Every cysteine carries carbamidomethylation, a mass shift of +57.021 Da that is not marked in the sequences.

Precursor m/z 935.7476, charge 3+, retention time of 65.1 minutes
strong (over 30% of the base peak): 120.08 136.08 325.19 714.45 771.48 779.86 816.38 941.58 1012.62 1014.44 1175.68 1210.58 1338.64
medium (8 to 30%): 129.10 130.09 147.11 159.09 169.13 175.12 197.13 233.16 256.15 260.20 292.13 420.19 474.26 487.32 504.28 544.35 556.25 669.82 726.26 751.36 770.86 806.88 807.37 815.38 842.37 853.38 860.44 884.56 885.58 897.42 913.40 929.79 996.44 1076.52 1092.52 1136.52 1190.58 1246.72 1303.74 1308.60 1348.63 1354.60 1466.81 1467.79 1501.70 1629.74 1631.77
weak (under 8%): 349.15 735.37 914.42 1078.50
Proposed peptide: NYM(ox)DWLTSM(ox)PWGTNSEENLSLER
Estimated probability: 0.90
Elemental formula: C120H177N31O43S2
Theoretical neutral mass: 2804.2058 Da
Precursor error: +5.4 ppm
Share of listed intensity explained: 16%
Bond coverage: 8 of 22
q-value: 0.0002
Neutral mass: 2804.221 Da
Stretches of unproven order: N1-W5, L6-M9, P10-W11, G12-T13, S15-E16, E17-L19, S20-E22
Peak labels: 136.08 [imm. Y] | 816.38 [y14^2] | 1348.63 [y12] | 1631.77 [y14] | 504.28 [y4] | 807.37 [y14-H2O^2] | 159.09 [imm. W] | 1190.58 [y10] | 860.44 [y7] | 726.26 [b5] | 1076.52 [y9] | 175.12 [y1]
Looks chimeric with: FLAEDHEATPVQYGAYAGIGGIGNIIK [z=3] - 147.11 [y1] | 260.20 [y2] | 487.32 [y4] | 544.35 [y5] | 714.45 [y7] | 771.48 [y8] | 842.37 [b7] | 884.56 [y9] | 913.40 [b8] | 941.58 [y10] | 1012.62 [y11] | 1175.68 [y12] | 1210.58 [b11] | 1246.72 [y13] | 1303.74 [y14] | 1338.64 [b12] | 1466.81 [y15] | 1501.70 [b13]

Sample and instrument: This one is from Scophthalmus maximus. Sample conditions: material: liver lipid droplets; time: 48 hours post-injection; treatment: PBS injection (control). The digest was prepared with trypsin. For these measurements the instrument was Q Exactive HF and fragmentation was done by HCD.